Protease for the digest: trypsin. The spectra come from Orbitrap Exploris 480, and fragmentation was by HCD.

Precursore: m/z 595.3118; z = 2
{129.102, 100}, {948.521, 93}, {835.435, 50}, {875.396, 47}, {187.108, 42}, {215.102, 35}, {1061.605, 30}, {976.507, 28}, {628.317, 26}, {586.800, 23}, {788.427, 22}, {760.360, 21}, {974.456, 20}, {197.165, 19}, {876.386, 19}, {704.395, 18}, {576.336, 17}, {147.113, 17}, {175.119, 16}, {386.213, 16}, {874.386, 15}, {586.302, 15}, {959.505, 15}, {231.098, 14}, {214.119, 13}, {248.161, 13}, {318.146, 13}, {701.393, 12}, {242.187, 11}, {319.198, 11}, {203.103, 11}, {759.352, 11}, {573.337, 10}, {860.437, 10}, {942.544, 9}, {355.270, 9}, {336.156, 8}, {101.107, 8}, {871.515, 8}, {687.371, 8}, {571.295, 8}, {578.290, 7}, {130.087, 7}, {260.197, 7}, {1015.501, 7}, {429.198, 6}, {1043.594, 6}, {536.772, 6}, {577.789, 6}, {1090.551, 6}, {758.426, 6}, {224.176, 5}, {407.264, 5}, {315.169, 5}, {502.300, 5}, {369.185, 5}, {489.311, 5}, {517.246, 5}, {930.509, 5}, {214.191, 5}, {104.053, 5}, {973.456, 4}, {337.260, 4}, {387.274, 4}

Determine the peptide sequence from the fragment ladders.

The precursor at m/z 595.3118, charge 2+, has a neutral mass of 1188.609 Da.

With water plus a proton (19.018) as the starting point, the y ladder from the C-terminus reads:
y1 175.119: +156.101 = R
y3 387.274: +212.155 = a gap that fits L/I + V (order open)
y4 502.300: +115.026 = D
y5 573.337: +71.037 = A
y6 701.393: +128.056 = Q
y7 788.427: +87.034 = S
y9 976.507: +188.080 = a gap that fits G + M, or S + T (order open)
y10 1090.551: +114.044 = N
Delta mass, final y ion to intact peptide (MH+): 99.07 = V

b series (read from the N-terminus; start 1.007, a proton):
b2 214.119: +213.112 = a gap that fits G + R, or N + V (order open)
b3 315.169: +101.050 = T
b? 1015.501: +700.332 = an unresolved gap
MH+ less water exceeds the last b ion by 156.10, corresponding to R

Across the two ladders, b 315.169 to the complement of y 788.427: 87.03 = S

Together the steps give VNTSSQAD[212.155 Da]R, with each open stretch written as its mass.

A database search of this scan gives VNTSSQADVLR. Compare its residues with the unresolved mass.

The gap of 212.155 is VL, calculated 212.152.
Whole peptide: calculated 1188.610 Da, measured 1188.609.

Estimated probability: 99%
Identified fragments: y9 976.507, parent-NH3²⁺ 586.800, y7 788.427, y1 175.119, parent-H2O²⁺ 586.302, b2 214.119, y6 701.393, y5 573.337, b10 1015.501, y10-H2O²⁺ 536.772, y10 1090.551, b3 315.169, y4 502.300, y3 387.274
Probable second peptide in the scan: KIIMQSGIATK, charge 2, m/z 595.35; its peaks: y1 147.113, b2 242.187, y2 248.161, y3 319.198, b3 355.270, y6 576.336, y7 704.395, b7 758.426, y8 835.435, b9 942.544, y9 948.521, b10 1043.594, y10 1061.605